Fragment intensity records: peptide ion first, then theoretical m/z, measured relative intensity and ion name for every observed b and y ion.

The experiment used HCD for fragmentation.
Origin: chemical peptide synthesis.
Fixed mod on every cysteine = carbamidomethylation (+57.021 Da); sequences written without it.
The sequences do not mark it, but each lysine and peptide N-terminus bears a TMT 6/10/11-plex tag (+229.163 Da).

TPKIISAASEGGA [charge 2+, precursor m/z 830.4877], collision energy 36
147.076(6) = y2+
204.098(9) = y3+
331.218(31) = b1+
333.140(2) = y4+
420.173(3) = y5+
549.868(38) = b6++
585.387(51) = b7++
620.905(61) = b8++
664.421(100) = b9++
728.942(35) = b10++
757.453(20) = b11++
785.529(6) = b3+
785.964(17) = b12++
898.613(7) = b4+
1011.697(6) = b5+
1169.766(5) = b7+
1240.803(4) = b8+
1327.835(3) = b9+
1329.758(8) = y12+

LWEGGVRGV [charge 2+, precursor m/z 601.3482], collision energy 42
118.086(4) = y1+
175.108(8) = y2+
331.209(6) = y3+
343.254(100) = b1+
487.299(3) = y5+
514.298(6) = b7++
529.334(14) = b2+
544.320(28) = y6+
658.376(12) = b3+
673.363(8) = y7+
715.398(8) = b4+
772.419(26) = b5+
859.442(16) = y8+
871.488(7) = b6+

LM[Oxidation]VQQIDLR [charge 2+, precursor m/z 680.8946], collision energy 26
175.119(5) = y1+
288.203(100) = y2+
343.254(5) = b1+
403.230(1) = y3+
490.290(2) = b2+
589.358(2) = b3+
717.417(3) = b4+
772.431(2) = y6+
845.475(2) = b5+
871.500(2) = y7+
958.559(2) = b6+
1018.535(3) = y8+
1073.586(51) = b7+
1186.670(1) = b8+